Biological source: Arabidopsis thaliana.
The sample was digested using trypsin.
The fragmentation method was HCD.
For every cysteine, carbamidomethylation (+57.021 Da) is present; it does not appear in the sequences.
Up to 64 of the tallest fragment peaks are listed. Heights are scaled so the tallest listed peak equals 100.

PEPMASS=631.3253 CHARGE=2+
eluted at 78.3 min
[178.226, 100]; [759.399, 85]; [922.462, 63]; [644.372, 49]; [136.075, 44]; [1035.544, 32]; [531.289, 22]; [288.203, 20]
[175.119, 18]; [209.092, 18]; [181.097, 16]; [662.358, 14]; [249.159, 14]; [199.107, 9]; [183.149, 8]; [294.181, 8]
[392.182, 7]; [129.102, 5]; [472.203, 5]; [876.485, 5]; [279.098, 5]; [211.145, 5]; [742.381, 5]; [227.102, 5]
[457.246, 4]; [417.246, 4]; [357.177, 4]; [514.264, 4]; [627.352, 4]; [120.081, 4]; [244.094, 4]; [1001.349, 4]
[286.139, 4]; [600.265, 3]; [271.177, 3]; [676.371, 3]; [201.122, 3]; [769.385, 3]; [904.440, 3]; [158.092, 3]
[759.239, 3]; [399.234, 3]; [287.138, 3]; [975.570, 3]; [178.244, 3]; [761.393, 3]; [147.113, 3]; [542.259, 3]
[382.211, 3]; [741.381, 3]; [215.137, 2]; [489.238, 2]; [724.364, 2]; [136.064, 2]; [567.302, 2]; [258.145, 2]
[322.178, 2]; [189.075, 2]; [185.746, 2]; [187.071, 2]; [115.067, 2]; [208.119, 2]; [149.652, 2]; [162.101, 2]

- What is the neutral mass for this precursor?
  By the relation M = (m/z − 1.00728) × 2, M is 1260.636 Da.

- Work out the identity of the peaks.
  136.075 is imm Y, 158.092 is y_1-NH3, 175.119 is y_1, 183.149 is int PL-CO, 199.107 is a_2, 209.092 is b_2-H2O, 211.145 is int PL, 227.102 is b_2, 244.094 is int NE, 271.177 is y_2-NH3, 279.098 is int YD, 288.203 is y_2, 322.178 is b_3-H2O, 357.177 is int INE, 392.182 is int LYD, 399.234 is y_3-H2O, 417.246 is y_3, 472.203 is int DINE, 514.264 is y_4-NH3, 531.289 is y_4, 600.265 is b_5-H2O, 627.352 is y_5-NH3, 644.372 is y_5, 741.381 is y_6-H2O, 759.399 is y_6, 922.462 is y_7, 1035.544 is y_8

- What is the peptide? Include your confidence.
  EPLYDINELR
Posterior probability: 0.99
Runners-up: none found

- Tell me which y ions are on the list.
  y1, y2, y3, y4, y5, y6, y7 and y8.

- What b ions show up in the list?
  b2.

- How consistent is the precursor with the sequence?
  Calculation gives m/z 631.3248, hence an error of +0.8 ppm.